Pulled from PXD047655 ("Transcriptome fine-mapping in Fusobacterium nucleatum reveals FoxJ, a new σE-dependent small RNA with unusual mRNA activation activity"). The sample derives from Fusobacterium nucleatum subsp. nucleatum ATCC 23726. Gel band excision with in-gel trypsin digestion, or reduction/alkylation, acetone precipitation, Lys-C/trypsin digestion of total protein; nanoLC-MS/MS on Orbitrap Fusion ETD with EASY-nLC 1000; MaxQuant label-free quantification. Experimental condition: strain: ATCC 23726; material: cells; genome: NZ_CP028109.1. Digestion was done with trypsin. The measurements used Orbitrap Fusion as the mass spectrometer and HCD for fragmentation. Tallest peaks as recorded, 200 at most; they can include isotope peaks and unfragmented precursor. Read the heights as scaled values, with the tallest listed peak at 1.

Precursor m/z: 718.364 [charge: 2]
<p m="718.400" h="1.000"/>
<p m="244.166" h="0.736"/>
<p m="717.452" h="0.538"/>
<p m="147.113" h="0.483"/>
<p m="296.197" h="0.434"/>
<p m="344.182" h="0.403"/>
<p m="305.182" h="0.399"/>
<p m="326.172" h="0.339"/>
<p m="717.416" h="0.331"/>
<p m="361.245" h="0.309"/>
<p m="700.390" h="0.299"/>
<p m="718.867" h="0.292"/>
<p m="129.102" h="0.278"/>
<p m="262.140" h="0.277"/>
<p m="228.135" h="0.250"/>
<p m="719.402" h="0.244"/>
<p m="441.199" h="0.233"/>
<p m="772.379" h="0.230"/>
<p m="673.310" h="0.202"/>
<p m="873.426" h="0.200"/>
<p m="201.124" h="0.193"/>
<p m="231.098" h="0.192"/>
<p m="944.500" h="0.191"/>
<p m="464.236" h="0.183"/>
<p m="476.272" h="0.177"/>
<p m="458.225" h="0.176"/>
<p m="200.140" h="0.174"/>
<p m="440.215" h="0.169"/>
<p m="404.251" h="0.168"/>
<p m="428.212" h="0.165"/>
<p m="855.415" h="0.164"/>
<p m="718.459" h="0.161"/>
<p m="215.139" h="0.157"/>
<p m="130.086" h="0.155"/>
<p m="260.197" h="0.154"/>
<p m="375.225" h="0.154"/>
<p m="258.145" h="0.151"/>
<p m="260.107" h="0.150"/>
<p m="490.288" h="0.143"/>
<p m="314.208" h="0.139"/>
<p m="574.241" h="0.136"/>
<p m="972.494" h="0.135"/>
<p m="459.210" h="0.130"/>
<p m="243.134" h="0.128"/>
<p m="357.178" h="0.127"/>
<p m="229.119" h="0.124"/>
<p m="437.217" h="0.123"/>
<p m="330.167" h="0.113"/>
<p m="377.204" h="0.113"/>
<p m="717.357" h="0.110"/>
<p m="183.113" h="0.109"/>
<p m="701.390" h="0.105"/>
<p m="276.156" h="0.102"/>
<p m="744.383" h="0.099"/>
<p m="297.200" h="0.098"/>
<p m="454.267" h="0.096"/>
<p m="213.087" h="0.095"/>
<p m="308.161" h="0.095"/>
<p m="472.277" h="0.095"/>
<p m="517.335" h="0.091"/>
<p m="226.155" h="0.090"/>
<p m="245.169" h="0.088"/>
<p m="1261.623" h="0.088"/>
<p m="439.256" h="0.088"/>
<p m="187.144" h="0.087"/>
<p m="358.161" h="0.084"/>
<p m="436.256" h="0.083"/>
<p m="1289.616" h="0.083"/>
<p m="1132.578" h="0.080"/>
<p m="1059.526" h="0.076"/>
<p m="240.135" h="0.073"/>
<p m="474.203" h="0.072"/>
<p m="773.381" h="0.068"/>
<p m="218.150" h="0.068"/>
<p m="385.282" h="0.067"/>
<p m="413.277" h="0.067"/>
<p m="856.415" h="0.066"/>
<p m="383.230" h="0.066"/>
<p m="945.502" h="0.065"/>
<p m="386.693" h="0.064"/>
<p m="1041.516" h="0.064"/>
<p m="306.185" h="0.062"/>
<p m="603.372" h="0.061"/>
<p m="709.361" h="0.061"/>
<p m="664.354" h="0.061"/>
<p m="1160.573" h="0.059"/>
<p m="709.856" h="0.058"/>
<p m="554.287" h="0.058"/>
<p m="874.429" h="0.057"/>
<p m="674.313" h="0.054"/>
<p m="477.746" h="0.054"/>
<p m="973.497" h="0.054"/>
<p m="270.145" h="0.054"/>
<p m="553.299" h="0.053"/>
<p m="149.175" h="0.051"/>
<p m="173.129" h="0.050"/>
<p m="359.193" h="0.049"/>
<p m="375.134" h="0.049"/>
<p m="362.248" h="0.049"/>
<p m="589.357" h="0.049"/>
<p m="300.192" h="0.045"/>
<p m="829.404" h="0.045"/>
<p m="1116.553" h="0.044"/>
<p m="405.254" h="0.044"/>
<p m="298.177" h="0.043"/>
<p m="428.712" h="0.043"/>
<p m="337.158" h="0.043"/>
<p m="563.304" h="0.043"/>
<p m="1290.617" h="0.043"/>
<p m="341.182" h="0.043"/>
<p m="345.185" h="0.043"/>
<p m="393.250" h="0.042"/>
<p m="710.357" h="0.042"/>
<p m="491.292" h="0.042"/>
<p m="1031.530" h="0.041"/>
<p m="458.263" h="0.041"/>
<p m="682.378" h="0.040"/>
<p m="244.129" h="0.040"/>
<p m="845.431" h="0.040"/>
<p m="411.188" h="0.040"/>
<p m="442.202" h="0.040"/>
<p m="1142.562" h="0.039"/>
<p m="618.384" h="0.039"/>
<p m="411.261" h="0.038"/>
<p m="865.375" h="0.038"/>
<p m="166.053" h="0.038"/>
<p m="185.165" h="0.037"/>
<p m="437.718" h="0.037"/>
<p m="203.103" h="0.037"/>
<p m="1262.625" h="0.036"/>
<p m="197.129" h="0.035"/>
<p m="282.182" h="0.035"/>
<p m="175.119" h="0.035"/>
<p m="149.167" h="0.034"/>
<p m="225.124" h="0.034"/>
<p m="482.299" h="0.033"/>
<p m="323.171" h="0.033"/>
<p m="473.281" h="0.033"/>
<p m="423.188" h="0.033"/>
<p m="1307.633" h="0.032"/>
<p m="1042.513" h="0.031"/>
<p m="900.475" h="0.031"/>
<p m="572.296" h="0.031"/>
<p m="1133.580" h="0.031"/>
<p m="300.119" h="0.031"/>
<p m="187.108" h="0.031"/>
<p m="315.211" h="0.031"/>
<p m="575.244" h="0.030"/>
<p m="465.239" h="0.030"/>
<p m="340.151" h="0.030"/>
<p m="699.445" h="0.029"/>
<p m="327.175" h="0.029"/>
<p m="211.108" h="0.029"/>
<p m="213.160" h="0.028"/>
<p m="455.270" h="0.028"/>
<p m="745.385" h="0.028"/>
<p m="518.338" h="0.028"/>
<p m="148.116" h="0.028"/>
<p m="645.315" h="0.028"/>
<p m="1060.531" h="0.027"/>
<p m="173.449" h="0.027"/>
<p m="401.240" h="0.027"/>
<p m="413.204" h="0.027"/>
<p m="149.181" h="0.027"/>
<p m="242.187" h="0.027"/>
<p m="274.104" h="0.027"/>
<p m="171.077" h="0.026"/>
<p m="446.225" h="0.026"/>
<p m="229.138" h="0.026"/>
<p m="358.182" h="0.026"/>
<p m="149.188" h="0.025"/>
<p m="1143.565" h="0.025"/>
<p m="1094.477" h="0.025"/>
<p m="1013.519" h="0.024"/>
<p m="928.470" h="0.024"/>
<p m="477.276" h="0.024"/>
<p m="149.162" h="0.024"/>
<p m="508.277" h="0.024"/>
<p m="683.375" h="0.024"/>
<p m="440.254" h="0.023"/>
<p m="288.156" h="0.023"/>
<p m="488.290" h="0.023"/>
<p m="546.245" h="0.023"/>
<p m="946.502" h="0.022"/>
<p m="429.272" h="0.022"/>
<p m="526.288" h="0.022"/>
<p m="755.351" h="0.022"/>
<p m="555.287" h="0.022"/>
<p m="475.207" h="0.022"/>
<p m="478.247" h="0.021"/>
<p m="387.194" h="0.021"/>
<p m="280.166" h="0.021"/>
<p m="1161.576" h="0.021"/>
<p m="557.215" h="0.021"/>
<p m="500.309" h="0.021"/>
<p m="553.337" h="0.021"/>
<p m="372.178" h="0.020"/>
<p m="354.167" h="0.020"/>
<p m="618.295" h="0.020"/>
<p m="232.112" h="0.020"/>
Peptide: RC[Carbamidomethyl]GAEVVTVSTEK, probability 99%
Monoisotopic mass: 1434.7137 Da
Intensity explained: 29%
Precursor neutral mass: 1434.713 Da
Stretches of unproven order: R1-E5
Fragment ions: 129.102: y1-H2O | 130.086: y1-NH3 | 147.113: y1 | 148.116: y1 isotope | 258.145: y2-H2O | 270.145: int. TVS-H2O | 276.156: y2 | 282.182: int. VVT-H2O | 288.156: int. TVS | 300.192: int. VVT | 337.158: b6^2+ | 357.178: int. GAEV | 358.182: int. GAEV isotope | 359.193: y3-H2O | 377.204: y3 | 386.693: b7^2+ | 387.194: b7^2+ isotope | 428.212: b8-H2O^2+ | 428.712: b8-H2O^2+ isotope | 437.217: b8^2+ | 437.718: b8^2+ isotope | 446.225: y4-H2O | 464.236: y4 | 465.239: y4 isotope | 477.746: b9-H2O^2+ | 478.247: b9-H2O^2+ isotope | 546.245: a5 | 557.215: b5-NH3 | 563.304: y5 | 574.241: b5 | 575.244: b5 isotope | 645.315: b12^2+ | 664.354: y6 | 673.310: b6 | 674.313: b6 isotope | 709.361: parent-H2O^2+ | 709.856: parent-H2O^2+ isotope | 710.357: parent-H2O^2+ 2nd isotope | 744.383: a7 | 745.385: a7 isotope | 755.351: b7-NH3 | 772.379: b7 | 773.381: b7 isotope | 845.431: a8 | 855.415: b8-H2O | 856.415: b8-H2O isotope | 873.426: b8 | 874.429: b8 isotope | 944.500: a9 | 945.502: a9 isotope | 946.502: a9 2nd isotope | 972.494: b9 | 973.497: b9 isotope | 1031.530: a10 | 1041.516: b10-H2O | 1042.513: b10-H2O isotope | 1059.526: b10 | 1060.531: b10 isotope | 1132.578: a11 | 1133.580: a11 isotope | 1142.562: b11-H2O | 1143.565: b11-H2O isotope | 1160.573: b11 | 1161.576: b11 isotope | 1261.623: y12-H2O | 1262.625: y12-H2O isotope | 1289.616: b12 | 1290.617: b12 isotope